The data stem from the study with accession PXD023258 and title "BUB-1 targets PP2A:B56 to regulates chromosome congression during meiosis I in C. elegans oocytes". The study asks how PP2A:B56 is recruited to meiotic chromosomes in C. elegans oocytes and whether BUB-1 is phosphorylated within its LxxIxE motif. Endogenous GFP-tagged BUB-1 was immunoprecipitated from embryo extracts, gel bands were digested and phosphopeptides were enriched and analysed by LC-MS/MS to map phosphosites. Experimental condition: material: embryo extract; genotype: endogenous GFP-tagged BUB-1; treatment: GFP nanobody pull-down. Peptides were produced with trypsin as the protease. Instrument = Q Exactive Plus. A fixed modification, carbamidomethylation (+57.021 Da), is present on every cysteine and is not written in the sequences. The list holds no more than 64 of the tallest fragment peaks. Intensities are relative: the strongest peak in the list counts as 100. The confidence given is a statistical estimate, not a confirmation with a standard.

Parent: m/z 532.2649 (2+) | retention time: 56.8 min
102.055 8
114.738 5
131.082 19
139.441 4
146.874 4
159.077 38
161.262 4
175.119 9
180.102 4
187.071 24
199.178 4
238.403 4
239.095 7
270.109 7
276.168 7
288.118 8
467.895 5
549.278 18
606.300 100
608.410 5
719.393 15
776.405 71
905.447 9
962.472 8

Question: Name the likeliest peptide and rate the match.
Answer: TGEGLGSWTR
Assignment confidence: high

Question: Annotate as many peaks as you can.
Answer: imm E (102.055); a2 (131.082); b2 (159.077); y1 (175.119); int(GE) (187.071); b3-18 (270.109); y2 (276.168); b3 (288.118); y4 (549.278); y5 (606.300); y6 (719.393); y7 (776.405); y8 (905.447); y9 (962.472)

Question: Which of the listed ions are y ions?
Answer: y1, y2, y4, y5, y6, y7, y8 and y9.

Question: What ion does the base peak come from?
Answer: The ion y5 gives the peak at m/z 606.300; it corresponds to the last 5 residues (GSWTR), charge 1+.

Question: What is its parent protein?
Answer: Anillin-like protein 1 (ani-1, Q9XTT4), residues 1042 to 1051.

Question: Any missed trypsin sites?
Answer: It has none.